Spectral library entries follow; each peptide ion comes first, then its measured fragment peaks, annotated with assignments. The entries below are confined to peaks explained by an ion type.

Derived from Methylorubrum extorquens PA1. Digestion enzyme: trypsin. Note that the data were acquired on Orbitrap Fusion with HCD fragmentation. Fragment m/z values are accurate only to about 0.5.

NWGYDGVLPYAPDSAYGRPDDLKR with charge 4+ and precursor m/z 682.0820
• 136.2 → 102 (Imm-Y)
• 157.1 → 102 (y1-18)
• 175.0 → 77 (y1)
• 273.1 → 98 (a2)
• 301.1 → 140 (b2)
• 416.3 → 132 (y3)
• 608.0 → 476 (y16^3)
• 639.5 → 251 (y11^2 or y17-18^3)
• 697.0 → 143 (y12^2)
• 745.7 → 743 (y13^2)
• 781.0 → 528 (y14^2)
• 792.3 → 105 (b7)
• 862.7 → 370 (y15^2)
• 911.3 → 999 (y16^2)
Estimated confidence: 99%